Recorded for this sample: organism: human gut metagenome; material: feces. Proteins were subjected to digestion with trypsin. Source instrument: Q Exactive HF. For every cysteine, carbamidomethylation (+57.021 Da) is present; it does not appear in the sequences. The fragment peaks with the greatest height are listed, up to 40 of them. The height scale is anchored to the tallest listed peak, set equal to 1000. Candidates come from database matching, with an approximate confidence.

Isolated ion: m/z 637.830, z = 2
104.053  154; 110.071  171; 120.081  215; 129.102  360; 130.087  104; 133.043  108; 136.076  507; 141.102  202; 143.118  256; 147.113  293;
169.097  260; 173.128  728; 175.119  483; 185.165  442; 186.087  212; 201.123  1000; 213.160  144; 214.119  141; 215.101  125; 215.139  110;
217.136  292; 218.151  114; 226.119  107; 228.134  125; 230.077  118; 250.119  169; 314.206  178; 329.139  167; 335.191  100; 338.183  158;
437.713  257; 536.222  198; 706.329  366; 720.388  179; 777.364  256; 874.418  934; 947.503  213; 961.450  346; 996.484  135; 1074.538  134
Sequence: SLLSPAGISNCR
Confidence in the match: confident
Elemental formula: C52H91N17O18S | Monoisotopic mass: 1273.6449 Da | Share of listed intensity explained: 53% | Neutral mass: 1273.645 Da | Stretches of unproven order: S1-L2, G7-I8, S9-C11
Interpreted peaks: y1 at 175.119, y4 at 536.222, y6 at 706.329, y7 at 777.364, y8 at 874.418, y8^2 at 437.713, y9 at 961.450, y10 at 1074.538, b2 at 201.123, b3 at 314.206, a2 at 173.128, internal PA-CO at 141.102, internal PA at 169.097, internal PAG at 226.119, Imm-C(cam) at 133.043